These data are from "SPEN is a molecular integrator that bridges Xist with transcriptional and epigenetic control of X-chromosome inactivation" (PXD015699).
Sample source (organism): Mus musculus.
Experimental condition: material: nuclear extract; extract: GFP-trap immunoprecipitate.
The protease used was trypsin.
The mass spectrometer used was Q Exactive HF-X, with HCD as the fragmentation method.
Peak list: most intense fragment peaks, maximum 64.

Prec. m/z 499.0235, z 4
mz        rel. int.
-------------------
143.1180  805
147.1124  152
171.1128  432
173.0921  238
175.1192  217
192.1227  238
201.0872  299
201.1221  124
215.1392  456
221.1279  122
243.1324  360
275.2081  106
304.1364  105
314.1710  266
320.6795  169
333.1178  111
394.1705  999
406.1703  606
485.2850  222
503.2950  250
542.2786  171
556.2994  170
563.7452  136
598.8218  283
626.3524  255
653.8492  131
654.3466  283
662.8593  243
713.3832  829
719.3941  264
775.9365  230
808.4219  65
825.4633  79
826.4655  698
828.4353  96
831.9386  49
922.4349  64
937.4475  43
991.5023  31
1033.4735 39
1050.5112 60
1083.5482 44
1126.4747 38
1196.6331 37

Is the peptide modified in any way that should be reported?
No modifications to list.

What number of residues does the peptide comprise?
It has 16 residues.

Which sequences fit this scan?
{"LEAELLQIEERHQEKK": "99%"}

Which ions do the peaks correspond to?
y1 147.1124
a2 215.1392
b2 243.1324
y2 275.2081
b3 314.1710
y8++ 542.2786
b5 556.2994
y9++ 598.8218
b11-H2O++ 653.8492
b11-NH3++ 654.3466
b11++ 662.8593
y11++ 719.3941
y12++ 775.9365
y6 825.4633
y13-NH3++ 831.9386
y8 1083.5482
y9 1196.6331

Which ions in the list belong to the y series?
y1, y2, y6, y8, y9, y11 and y12.